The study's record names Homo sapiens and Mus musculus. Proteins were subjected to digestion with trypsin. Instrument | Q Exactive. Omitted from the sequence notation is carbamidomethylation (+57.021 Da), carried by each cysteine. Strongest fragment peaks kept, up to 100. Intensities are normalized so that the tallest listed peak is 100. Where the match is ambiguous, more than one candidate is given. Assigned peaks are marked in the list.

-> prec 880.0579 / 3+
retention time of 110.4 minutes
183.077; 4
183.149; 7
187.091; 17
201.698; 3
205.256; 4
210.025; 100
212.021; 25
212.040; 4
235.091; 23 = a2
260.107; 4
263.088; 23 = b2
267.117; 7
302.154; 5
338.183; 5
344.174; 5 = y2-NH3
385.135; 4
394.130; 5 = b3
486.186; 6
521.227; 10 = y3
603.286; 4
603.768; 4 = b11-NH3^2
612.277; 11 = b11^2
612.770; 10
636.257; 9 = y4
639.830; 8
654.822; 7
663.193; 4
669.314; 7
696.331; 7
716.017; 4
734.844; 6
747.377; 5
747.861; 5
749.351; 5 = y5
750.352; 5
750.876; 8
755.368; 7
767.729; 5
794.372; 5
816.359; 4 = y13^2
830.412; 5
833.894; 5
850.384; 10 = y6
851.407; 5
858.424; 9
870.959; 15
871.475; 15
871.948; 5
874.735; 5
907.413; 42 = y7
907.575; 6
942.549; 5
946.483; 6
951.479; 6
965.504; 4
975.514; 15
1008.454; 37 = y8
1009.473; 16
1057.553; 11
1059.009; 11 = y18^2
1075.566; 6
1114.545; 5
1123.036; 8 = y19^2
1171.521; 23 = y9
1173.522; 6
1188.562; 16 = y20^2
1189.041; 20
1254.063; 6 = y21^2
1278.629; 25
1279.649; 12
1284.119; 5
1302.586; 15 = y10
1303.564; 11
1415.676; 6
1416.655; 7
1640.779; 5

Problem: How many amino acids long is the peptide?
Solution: Peptide length = 22 residues.

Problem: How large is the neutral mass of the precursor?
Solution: Multiplying (m/z − 1.00728) by 3 gives a neutral mass of 2637.152 Da.

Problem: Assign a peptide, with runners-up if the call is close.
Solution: {"MMMQSGRKGTDIMYTGTLDCWR": "very strong, 99%"}

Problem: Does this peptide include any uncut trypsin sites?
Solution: The peptide has 2, after R7 and K8.

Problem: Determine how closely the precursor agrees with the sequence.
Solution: Error in ppm: -4.2 (calculated m/z 880.0616).